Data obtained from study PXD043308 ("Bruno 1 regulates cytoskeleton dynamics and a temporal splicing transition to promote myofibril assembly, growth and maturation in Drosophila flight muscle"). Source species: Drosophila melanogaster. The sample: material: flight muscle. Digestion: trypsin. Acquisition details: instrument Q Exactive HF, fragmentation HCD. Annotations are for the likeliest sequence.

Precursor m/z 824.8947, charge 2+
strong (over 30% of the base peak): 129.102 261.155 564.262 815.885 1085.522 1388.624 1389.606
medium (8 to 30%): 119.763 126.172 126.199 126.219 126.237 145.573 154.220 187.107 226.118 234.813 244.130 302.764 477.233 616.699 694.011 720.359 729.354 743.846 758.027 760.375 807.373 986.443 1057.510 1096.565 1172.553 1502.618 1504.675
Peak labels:
ion	m/z
y1-18	129.102
internal-VS	187.107
y2-17	244.130
y2	261.155
y4	477.233
y5	564.262
y7	720.359
b6	729.354
y14^2	760.375
precursor-18^2	815.885
b9	986.443
b10	1085.522
b11	1172.553
b13	1388.624
Match: ERETVNEAGVSSENK
ID confidence: 0.99
Could also be: none
Calculated monoisotopic mass: 1647.7700 Da
Precursor error: +2.9 ppm
Matched intensity: 62%
Bond coverage: 7 of 14
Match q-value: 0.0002
Order not fixed by the main ion series: R2-N6, E7-A8, S12-E13, N14-K15